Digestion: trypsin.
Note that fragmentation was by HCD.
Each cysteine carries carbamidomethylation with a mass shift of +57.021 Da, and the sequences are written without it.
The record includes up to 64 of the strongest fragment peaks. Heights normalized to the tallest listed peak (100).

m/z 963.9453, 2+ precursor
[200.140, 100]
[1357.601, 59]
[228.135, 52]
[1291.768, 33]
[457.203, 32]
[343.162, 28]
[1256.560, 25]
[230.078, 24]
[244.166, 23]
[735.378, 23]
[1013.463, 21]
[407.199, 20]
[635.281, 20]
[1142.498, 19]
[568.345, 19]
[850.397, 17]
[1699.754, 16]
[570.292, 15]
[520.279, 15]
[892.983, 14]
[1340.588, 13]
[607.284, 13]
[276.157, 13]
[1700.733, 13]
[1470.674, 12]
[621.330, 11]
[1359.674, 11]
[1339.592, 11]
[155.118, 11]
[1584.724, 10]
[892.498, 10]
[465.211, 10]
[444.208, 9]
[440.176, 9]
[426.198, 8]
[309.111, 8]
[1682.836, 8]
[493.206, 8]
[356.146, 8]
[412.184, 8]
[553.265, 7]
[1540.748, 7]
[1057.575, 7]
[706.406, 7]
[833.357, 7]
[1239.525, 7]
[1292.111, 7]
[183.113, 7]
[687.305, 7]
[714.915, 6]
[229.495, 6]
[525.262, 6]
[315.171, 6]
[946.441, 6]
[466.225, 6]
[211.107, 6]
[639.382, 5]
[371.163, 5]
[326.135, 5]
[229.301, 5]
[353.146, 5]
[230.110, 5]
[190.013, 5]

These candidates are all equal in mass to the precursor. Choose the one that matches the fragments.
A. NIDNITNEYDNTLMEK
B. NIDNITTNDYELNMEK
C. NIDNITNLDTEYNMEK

A

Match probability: 99%
Ion assignments: 200.140 -> a2 | 211.107 -> b2-NH3 | 228.135 -> b2 | 230.078 -> internal-DN | 276.157 -> y2 | 315.171 -> a3 | 326.135 -> b3-NH3 | 343.162 -> b3 | 407.199 -> y3 | 440.176 -> b4-NH3 | 444.208 -> internal-DNIT | 457.203 -> b4 | 520.279 -> y4 | 553.265 -> b5-NH3 | 570.292 -> b5 | 621.330 -> y5 | 735.378 -> y6 | 833.357 -> y7-NH3 | 850.397 -> y7 | 1013.463 -> y8 | 1142.498 -> y9 | 1239.525 -> y10-NH3 | 1256.560 -> y10 | 1339.592 -> y11-H2O | 1340.588 -> y11-NH3 | 1357.601 -> y11 | 1470.674 -> y12 | 1584.724 -> y13 | 1699.754 -> y14
Likely also present: AAPEEHPVLLTEAPLNPK [z=2] - 244.166 -> y2 | 568.345 -> y5 | 635.281 -> b6 | 639.382 -> y6 | 1057.575 -> b10 | 1291.768 -> y12